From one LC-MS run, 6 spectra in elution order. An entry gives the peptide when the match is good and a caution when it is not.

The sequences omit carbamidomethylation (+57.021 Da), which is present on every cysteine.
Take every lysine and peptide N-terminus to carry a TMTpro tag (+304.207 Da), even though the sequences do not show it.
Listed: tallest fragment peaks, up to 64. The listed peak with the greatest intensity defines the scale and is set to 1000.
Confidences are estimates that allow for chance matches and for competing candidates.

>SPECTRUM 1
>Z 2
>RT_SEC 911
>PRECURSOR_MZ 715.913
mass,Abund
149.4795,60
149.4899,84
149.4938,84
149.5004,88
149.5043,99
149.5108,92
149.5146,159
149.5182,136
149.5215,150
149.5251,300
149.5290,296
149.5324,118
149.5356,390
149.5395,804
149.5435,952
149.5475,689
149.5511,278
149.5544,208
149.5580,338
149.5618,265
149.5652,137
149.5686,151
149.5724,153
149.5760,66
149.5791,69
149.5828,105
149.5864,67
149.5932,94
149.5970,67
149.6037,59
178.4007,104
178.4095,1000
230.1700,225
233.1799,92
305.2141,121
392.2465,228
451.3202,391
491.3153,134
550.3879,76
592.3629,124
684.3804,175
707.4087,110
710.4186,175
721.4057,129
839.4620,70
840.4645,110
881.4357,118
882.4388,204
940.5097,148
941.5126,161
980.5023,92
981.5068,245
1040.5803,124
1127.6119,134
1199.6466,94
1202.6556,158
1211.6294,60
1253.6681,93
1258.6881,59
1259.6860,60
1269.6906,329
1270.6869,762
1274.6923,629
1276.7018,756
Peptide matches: {"SVTECVK": 0.85}
Calculated monoisotopic mass: 1429.8096 Da
Share of listed intensity explained: 14%
Backbone bonds with an ion: 6 of 6
Source protein: Poly(rC)-binding protein 1 (PCBP1, Q15365)
Order not shown by the fragments: none
Fragment ions:
305.2141,tag ion
392.2465,b1
451.3202,y1
491.3153,b2
550.3879,y2
592.3629,b3
710.4186,y3
721.4057,b4
839.4620,y4
881.4357,b5
940.5097,y5
941.5126,y5 13C
980.5023,b6

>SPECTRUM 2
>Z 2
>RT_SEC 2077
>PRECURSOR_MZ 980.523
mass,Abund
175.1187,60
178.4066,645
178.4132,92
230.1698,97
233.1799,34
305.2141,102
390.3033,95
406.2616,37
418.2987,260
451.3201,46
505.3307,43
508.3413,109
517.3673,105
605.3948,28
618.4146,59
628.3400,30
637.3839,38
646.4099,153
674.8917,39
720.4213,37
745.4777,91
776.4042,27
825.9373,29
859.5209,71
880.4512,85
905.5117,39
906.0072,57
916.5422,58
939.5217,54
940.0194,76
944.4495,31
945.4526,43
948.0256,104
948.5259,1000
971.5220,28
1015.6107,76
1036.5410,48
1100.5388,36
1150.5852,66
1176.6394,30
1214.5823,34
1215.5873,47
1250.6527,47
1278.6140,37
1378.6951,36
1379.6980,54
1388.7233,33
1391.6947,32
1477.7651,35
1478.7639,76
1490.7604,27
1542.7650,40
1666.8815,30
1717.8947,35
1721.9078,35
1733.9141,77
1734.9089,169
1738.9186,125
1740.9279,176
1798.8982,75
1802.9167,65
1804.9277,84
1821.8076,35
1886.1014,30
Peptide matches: {"IVEVNGVCM[+15.9949]EGK picked at isotope +1": 0.75}
Fragment ions:
305.2141,tag ion
390.3033,a1
418.2987,b1
451.3201,y1
508.3413,y2
517.3673,b2
618.4146,a3
637.3839,y3
646.4099,b3
720.4213,y4-CH4SO
745.4777,b4
859.5209,b5
880.4512,y5-CH4SO
916.5422,b6
944.4495,y5
945.4526,y5 13C
948.0256,parent-CH4SO^2+
948.5259,parent-CH4SO^2+ 13C
971.5220,parent-NH3^2+
1015.6107,b7
1036.5410,y7-CH4SO
1100.5388,y7
1150.5852,y8-CH4SO
1214.5823,y8
1215.5873,y8 13C
1378.6951,y10-CH4SO
1379.6980,y10-CH4SO 13C
1477.7651,y11-CH4SO
1478.7639,y11-CH4SO 13C

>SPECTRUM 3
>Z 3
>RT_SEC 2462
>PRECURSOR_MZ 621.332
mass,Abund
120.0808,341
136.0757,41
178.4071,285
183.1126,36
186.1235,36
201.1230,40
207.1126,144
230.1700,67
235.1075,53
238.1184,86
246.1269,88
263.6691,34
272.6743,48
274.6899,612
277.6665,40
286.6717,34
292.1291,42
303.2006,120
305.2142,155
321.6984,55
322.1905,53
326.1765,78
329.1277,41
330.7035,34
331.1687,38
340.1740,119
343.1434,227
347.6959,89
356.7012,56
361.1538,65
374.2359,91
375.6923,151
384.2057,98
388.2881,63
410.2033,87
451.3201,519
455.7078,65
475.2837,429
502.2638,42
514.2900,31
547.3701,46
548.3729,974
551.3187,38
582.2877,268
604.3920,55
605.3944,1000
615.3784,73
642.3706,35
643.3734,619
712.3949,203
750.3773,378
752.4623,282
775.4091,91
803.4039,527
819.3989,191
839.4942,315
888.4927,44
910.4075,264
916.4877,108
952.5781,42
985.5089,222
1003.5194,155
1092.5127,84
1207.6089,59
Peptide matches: unknown

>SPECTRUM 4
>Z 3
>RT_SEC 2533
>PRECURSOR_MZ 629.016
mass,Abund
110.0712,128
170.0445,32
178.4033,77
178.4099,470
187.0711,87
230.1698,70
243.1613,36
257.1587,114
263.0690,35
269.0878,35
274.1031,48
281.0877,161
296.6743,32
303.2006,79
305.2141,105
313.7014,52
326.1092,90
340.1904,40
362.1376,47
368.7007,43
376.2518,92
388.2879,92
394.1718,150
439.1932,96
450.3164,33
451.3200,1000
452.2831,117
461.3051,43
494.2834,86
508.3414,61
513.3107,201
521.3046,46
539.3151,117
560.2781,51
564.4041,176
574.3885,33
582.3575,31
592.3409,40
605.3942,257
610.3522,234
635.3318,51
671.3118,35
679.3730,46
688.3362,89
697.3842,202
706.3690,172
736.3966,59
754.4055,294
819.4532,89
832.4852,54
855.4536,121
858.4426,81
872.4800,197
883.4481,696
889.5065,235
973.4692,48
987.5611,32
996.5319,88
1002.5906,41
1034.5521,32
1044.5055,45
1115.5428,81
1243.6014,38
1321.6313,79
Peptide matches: {"FSASGELGN[-17.0265]GNIK": 0.35, "FSASGELGNGN[-17.0265]IK": 0.35}
The doubt is over which residue is modified.
Fragment ions, assuming the first:
187.0711,int(GE)
269.0878,int(N[-17.0265]GN)
274.1031,int(SGE)
305.2141,tag ion
326.1092,int(GN[-17.0265]GN)
451.3200,y1
452.2831,b1
521.3046,b2-H2O
539.3151,b2
564.4041,y2
582.3575,a3
592.3409,b3-H2O
610.3522,b3
679.3730,b4-H2O
697.3842,b4
736.3966,b5-H2O
754.4055,b5
832.4852,y5
855.4536,a6
872.4800,y6-NH3
883.4481,b6
889.5065,y6
996.5319,b7
1002.5906,y7
1321.6313,b11

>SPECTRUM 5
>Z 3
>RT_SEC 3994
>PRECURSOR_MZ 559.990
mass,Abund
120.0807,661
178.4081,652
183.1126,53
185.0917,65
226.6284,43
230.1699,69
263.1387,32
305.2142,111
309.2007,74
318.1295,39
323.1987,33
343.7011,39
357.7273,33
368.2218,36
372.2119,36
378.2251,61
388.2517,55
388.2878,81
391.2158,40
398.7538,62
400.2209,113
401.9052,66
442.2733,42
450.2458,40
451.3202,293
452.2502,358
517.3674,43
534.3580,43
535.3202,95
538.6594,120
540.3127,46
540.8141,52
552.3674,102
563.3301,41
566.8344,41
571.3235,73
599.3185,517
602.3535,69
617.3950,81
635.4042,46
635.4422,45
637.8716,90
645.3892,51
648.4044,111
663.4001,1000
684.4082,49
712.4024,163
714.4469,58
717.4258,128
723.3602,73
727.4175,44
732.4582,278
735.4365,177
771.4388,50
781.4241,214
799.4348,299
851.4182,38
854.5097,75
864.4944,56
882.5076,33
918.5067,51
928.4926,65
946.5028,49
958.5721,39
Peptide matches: {"M[+15.9949]FLSFPT[-18.0106]TK": 0.75, "M[+15.9949]FLSFPTT[-18.0106]K": 0.15}
The doubt is over which residue is modified.
Fragment ions, assuming the first:
120.0807,F immonium
185.0917,int(T[-18.0106]T)
305.2142,tag ion
309.2007,y3-H2O^2+
357.7273,y4-H2O^2+
451.3202,y1
452.2502,b1
534.3580,y2-H2O
535.3202,b2-CH4SO
538.6594,parent-CH4SO^3+
552.3674,y2
571.3235,a2
599.3185,b2
617.3950,y3-H2O
635.4042,y3
648.4044,b3-CH4SO
684.4082,a3
712.4024,b3
714.4469,y4-H2O
732.4582,y4
735.4365,b4-CH4SO
771.4388,a4
781.4241,b4-H2O
799.4348,b4
882.5076,b5-CH4SO
918.5067,a5
928.4926,b5-H2O
946.5028,b5

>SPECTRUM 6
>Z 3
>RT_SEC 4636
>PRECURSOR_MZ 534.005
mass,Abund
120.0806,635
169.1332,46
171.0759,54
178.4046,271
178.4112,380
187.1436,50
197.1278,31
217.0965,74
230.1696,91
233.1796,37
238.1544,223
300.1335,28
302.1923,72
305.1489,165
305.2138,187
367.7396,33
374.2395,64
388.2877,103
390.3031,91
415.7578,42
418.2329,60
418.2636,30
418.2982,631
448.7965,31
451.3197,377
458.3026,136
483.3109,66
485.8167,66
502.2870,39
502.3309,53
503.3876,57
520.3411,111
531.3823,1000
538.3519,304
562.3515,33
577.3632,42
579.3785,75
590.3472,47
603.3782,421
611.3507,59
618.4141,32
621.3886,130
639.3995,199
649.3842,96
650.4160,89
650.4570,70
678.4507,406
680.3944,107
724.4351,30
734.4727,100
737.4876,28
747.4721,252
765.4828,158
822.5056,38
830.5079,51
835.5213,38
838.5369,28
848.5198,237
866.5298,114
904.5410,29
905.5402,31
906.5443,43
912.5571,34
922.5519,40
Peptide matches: {"LIFSTIT[-18.0106]SK": 0.50, "LIFST[-18.0106]ITSK": 0.25, "LIFSTITS[-18.0106]K": 0.05}
The doubt is over which residue is modified.
Source protein: 26S proteasome regulatory subunit 6B (PSMC4, P43686)
Fragment ions, assuming the first:
120.0806,F immonium
169.1332,int(IT[-18.0106]-CO)
171.0759,int(T[-18.0106]S)
197.1278,int(IT[-18.0106])
302.1923,y3-H2O^2+
305.2138,tag ion
367.7396,y4^2+
390.3031,a1
418.2636,y5^2+
418.2982,b1
451.3197,y1
503.3876,a2
520.3411,y2-H2O
531.3823,b2
538.3519,y2
603.3782,y3-H2O
621.3886,y3
650.4570,a3
678.4507,b3
734.4727,y4
737.4876,a4
747.4721,b4-H2O
765.4828,b4
835.5213,y5
838.5369,a5
848.5198,b5-H2O
866.5298,b5
904.5410,y6-H2O
905.5402,y6-H2O 13C
922.5519,y6

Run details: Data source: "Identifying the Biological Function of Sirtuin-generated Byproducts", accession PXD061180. Source organism: Homo sapiens. Sample conditions: strain: HCT116; material: cell lysate; extract: soluble fraction after 48-58 °C heat gradient; multiplexed treatments: water control, O-acetyl-ADP-ribose, ADP-ribose, nicotinamide, NAD, AMP (1 mM each). The digest was prepared with trypsin. Tandem mass spectra were obtained on Orbitrap Fusion Lumos by means of HCD fragmentation.